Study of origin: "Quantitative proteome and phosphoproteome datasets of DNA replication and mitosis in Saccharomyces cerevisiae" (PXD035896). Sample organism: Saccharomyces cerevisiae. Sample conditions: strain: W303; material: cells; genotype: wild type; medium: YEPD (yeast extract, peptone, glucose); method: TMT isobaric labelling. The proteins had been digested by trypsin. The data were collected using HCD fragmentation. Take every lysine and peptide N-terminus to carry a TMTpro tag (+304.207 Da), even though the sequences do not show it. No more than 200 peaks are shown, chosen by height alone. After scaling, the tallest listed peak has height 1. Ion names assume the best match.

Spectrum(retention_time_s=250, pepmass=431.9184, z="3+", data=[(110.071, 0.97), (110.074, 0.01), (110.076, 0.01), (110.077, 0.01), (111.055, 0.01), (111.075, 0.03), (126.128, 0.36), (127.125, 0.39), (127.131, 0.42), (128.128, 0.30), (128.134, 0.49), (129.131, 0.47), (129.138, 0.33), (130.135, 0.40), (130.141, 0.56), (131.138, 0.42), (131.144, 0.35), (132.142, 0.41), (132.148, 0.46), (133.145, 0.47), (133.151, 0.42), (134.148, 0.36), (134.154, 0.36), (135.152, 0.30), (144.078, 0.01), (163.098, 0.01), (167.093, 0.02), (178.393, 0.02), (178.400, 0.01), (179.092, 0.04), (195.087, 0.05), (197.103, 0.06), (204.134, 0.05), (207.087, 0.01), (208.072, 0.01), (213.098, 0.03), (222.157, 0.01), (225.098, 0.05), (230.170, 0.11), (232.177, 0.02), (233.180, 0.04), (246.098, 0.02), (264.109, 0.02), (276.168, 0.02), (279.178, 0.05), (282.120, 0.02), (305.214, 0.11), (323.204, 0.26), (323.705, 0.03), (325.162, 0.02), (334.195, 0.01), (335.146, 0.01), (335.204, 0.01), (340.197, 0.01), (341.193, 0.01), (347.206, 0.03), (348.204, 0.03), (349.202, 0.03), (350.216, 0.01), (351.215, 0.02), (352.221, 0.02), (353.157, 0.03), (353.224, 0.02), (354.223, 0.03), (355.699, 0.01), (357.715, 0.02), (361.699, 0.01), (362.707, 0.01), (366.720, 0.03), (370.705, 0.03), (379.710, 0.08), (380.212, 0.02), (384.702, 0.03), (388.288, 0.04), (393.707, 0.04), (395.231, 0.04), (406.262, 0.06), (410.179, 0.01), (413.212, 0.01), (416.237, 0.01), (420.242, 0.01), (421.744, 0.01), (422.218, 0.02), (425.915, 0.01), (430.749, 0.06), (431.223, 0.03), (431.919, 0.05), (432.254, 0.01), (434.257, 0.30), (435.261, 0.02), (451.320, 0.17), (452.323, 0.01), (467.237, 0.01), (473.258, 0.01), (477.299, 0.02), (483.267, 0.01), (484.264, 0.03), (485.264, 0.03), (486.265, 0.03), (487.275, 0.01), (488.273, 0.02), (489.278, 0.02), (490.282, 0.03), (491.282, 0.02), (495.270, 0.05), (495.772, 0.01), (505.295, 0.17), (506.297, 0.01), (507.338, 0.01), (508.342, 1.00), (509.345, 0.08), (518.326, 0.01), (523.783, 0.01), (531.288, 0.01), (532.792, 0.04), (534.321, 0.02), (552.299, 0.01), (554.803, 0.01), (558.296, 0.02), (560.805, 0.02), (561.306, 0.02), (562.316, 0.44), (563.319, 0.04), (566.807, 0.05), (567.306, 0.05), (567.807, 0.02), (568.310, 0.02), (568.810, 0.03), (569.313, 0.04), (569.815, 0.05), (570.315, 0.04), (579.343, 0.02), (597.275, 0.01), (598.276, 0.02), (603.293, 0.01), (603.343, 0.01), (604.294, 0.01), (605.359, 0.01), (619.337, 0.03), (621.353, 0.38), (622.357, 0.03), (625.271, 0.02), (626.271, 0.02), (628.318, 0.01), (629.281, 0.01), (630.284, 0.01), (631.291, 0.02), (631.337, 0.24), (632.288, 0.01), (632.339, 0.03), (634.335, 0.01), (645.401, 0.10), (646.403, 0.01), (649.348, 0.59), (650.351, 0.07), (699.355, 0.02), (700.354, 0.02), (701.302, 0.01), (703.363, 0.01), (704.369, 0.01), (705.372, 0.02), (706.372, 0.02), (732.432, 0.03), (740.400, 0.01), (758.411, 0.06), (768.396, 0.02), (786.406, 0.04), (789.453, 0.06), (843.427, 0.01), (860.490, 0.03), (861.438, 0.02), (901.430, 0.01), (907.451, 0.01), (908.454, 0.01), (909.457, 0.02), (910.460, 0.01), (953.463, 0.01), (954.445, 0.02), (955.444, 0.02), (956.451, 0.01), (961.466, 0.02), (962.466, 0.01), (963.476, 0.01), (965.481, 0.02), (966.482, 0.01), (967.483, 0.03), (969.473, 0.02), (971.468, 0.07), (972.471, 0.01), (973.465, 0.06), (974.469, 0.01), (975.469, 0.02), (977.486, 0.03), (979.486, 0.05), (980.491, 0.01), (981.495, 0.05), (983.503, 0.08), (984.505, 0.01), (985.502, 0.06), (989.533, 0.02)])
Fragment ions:
y1 451.320
y2 508.342
y3 645.401
y3^2 323.204
y4 732.432
y4^2 366.720
y5 789.453
y5^2 395.231
y6 860.490
b1 434.257
b2 505.295
b3 562.316
b4 649.348
b5 786.406
b5^2 393.707
b6 843.427
b6^2 422.218
y4-H2O^2 357.715
y6-H2O^2 421.744
b4-H2O 631.337
b5-H2O 768.396
b5-H2O^2 384.702
b6-H2O^2 413.212
a1 406.262
a2 477.299
a3 534.321
a4 621.353
a5 758.411
precursor-H2O^3 425.915
precursor^3 431.919
internal HG-CO 167.093
internal HG 195.087
internal SH-CO 197.103
internal SH-H2O 207.087
internal SH 225.098
internal GSH-H2O 264.109
internal GSH 282.120
internal AGSH 353.157
Imm-H 110.071
tag ion 305.214
tag reporter 126.128
tag reporter 127.125
tag reporter 127.131
tag reporter 128.128
tag reporter 128.134
tag reporter 129.131
tag reporter 129.138
tag reporter 130.135
tag reporter 130.141
tag reporter 131.138
tag reporter 131.144
tag reporter 132.142
tag reporter 132.148
tag reporter 133.145
tag reporter 133.151
tag reporter 134.148
tag reporter 134.154
tag reporter 135.152
y3^2+i 323.705
precursor^3+i 432.254
b1+i 435.261
y1+i 452.323
b2+i 506.297
y2+i 509.345
b3+i 563.319
a4+i 622.357
b4-H2O+i 632.339
y3+i 646.403
b4+i 650.351
Matches:
1. EAGSHGK (prob. 99%)
Modified residues: only the fixed ones
From protein: Serine--tRNA ligase, cytoplasmic (SES1, P07284)
Precursor neutral mass: 1292.733 Da